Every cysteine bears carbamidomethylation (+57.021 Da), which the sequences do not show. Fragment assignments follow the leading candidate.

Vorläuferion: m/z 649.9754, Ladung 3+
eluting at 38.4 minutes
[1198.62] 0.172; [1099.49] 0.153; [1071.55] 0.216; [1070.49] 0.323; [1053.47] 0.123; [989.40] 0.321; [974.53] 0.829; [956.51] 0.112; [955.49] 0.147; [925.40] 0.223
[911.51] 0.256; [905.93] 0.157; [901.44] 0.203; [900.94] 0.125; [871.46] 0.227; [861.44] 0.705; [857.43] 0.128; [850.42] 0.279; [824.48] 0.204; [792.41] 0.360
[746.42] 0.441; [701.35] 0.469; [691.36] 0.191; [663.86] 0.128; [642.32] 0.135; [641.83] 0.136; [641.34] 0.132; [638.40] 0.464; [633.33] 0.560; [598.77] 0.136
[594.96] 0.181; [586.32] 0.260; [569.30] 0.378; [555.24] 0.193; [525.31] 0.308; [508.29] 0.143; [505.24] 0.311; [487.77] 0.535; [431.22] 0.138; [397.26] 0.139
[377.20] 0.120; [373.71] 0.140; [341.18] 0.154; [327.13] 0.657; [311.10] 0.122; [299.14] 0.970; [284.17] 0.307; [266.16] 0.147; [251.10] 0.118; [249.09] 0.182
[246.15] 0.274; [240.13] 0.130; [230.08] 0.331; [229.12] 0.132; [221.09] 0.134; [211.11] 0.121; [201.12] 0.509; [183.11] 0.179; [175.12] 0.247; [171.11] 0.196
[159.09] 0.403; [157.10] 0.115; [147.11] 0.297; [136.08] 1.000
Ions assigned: y1 +K at 147.11 | y2 +H at 284.17 | y3 +L at 397.26 | y4 +Q at 525.31 | y5 +I at 638.40 | y6 +W at 824.48 | y7 +S at 911.51 | y10 +GTE at 1198.62 | y11++ +K at 663.86 | y14++ +DEE at 850.42 | y15++ +T at 900.94 | b2 +M[Oxidation]T at 249.09 | y2-H2O at 266.16 | y4-NH3 at 508.29 | a2 at 221.09 | immonium W at 159.09 | y15++ isotope at 901.44
Match: M[Oxidation]TDEEKGTESWIQLHK, 99%
PTMs: oxidation on M1
Elemental formula: C83H130N22O30S
Calculated mass: 1946.9044 Da
Intensity explained: 22%
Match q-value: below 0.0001
Likely also present: YYLDLKENSR (2+), giving y1 at 175.12 | b2 at 327.13 | y4 at 505.24 | b4 at 555.24 | y5 at 633.33 | y6 at 746.42 | y7 at 861.44 | y8 at 974.53

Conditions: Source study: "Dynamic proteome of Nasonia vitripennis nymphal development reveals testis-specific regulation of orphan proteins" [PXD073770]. Source organism: Nasonia vitripennis. For digestion, trypsin was used. Measured on Q Exactive HF.